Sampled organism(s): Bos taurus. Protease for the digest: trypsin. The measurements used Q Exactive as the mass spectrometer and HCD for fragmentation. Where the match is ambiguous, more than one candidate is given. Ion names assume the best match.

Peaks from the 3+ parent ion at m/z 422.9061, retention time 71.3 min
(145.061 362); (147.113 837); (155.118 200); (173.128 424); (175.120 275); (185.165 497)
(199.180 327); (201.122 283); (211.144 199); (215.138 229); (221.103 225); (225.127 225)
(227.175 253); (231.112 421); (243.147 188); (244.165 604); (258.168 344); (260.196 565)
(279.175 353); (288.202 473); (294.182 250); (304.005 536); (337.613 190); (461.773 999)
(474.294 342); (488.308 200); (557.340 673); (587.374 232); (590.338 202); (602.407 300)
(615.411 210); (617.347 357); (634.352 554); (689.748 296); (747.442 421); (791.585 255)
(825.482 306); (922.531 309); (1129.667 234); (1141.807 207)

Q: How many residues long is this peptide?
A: A total of 12 residues.

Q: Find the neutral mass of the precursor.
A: It comes to 1265.696 Da, via (m/z − 1.00728) × 3.

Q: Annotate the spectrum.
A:
b2: 145.061
y1: 147.113
y2: 260.196
y8^2+: 461.773
y4: 488.308
y11^2+: 590.338
y7: 825.482
y8: 922.531

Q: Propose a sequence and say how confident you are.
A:
1. SGSLPSLHDIIK	99%

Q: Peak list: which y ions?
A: y1, y2, y4, y7, y8 and y11.

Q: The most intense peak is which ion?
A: You are looking at y8^2+ at m/z 461.773, which corresponds to the last 8 residues (PSLHDIIK), charge 2+.

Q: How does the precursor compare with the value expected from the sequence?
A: The error is -1.2 ppm relative to the theoretical m/z of 422.9066.